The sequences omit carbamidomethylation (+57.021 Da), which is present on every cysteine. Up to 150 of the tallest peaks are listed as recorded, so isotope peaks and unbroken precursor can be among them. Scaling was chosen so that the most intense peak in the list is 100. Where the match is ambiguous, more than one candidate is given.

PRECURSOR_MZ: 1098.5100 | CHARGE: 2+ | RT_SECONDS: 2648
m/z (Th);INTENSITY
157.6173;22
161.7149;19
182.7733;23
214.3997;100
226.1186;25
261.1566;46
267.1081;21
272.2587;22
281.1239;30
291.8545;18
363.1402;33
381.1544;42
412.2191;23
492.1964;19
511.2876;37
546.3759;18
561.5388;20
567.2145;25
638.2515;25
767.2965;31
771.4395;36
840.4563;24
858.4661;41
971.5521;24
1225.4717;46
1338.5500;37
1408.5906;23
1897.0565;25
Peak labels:
  261.1566 y2
  771.4395 y7
  858.4661 y8
  971.5521 y9
  381.1544 b3
  567.2145 b5
  638.2515 b6
  767.2965 b7
  1225.4717 b12
  1338.5500 b13
  840.4563 y8-H2O
  363.1402 b3-H2O
  267.1081 int. EH
  412.2191 int. PSNL
  511.2876 int. PSNLV
Proposed peptide: NEHEGAEGNESAISPSNLVNK
How sure: 90%
Mass error: -1.6 ppm
Intensity explained: 57%
Cleavages seen: 8 of 20
Protein match: Altered inheritance of mitochondria protein 21 (AIM21, P40563)
Protein positions: 154-174
Organism: Saccharomyces cerevisiae
Precursor neutral mass: 2195.005 Da
Residues whose order the peaks leave open: N1-H3, E4-G5, G8-A12, P15-V19, N20-K21

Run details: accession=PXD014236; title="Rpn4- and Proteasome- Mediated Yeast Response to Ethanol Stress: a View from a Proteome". Sample species: Saccharomyces cerevisiae. The sample: medium: YPD. Proteins were cut into peptides with trypsin. What were the spectra measured on? Q Exactive HF.